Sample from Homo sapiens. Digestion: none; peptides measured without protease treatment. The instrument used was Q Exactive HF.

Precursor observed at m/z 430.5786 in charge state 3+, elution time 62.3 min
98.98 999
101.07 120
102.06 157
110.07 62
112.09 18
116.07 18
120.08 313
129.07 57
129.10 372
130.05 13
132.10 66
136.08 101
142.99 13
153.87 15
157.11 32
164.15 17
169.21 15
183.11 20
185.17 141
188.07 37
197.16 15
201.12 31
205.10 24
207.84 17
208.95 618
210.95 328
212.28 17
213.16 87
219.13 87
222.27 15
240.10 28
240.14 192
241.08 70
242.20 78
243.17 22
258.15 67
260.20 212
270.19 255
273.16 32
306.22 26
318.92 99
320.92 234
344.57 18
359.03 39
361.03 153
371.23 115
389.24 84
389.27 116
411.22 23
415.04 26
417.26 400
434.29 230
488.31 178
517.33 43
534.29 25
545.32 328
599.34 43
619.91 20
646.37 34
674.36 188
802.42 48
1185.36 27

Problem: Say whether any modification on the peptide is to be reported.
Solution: None.

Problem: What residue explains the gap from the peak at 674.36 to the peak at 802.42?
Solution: A residue mass of 128.06, that of glutamine (Q), matches the observed gap of 128.06.

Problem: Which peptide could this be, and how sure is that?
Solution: RIFQEQVEKL (confident, 99%)

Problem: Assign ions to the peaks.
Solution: {"417.26": "b3", "545.32": "b4", "120.08": "imm. F", "270.19": "b2", "260.20": "y2", "674.36": "b5", "488.31": "y4", "102.06": "imm. E", "101.07": "imm. Q", "389.27": "a3", "371.23": "y3-H2O", "389.24": "y3", "242.20": "a2", "132.10": "y1", "802.42": "b6", "599.34": "y5-NH3", "517.33": "a4", "646.37": "a5", "273.16": "b4++", "243.17": "y2-NH3", "112.09": "imm. R-NH3"}

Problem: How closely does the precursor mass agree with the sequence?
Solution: The theoretical value, m/z 430.5786, yields a relative error of 0.0 ppm.

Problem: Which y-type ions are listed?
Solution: y1, y2, y3 and y4.